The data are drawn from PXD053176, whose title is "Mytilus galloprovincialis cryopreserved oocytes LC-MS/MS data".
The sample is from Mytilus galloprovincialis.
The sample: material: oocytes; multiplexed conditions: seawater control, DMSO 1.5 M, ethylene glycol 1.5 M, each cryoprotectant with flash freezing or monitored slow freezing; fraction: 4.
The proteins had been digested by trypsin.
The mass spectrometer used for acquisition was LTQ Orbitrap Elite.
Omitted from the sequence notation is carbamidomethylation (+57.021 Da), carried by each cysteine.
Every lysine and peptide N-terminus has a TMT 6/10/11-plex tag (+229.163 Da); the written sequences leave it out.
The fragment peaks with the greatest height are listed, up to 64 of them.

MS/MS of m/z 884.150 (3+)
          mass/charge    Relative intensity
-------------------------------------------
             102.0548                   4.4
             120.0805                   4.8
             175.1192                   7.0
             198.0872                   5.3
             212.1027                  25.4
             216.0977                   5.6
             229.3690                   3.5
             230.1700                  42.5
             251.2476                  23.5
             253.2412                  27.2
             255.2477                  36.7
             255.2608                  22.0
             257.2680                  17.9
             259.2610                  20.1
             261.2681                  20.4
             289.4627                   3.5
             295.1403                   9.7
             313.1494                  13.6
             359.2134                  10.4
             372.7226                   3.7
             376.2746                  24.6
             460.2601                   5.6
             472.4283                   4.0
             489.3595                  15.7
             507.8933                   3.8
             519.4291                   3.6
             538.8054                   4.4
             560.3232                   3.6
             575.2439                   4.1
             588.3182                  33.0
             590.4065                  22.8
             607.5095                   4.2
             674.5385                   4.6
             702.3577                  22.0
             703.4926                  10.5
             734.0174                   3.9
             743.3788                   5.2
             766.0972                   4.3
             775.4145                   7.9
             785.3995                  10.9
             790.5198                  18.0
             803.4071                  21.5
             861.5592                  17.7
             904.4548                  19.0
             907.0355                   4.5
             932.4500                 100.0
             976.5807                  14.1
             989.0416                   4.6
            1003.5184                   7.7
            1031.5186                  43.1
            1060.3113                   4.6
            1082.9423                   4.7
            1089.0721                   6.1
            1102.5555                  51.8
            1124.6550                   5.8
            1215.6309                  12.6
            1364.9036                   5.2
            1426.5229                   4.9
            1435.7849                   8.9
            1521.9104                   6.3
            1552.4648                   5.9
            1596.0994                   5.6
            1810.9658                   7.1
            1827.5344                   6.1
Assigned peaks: 102.0548 is E immonium, 120.0805 is F immonium, 198.0872 is internal NT-H2O, 212.1027 is internal PN, 216.0977 is internal NT, 230.1700 is tag ion, 295.1403 is internal PNT-H2O, 313.1494 is internal PNT, 359.2134 is b1, 376.2746 is y1, 460.2601 is b2, 489.3595 is y2, 560.3232 is a3, 575.2439 is internal PNTFD, 588.3182 is b3, 590.4065 is y3, 702.3577 is b4, 703.4926 is y4, 775.4145 is a5, 785.3995 is b5-H2O, 790.5198 is y5, 803.4071 is b5, 861.5592 is y6, 904.4548 is a6, 932.4500 is b6, 976.5807 is y7, 1003.5184 is a7, 1031.5186 is b7, 1102.5555 is b8, 1215.6309 is b9, 1435.7849 is y11
Best hit: ETQNTEVAIPNTFDASLTLK (confident)
Theoretical neutral mass: 2649.4267 Da; Bonds covered: 16 of 19; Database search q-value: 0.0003; Protein's organism: Mytilus galloprovincialis; Precursor neutral mass: 2649.428 Da; Stretches of unproven order: P10-F13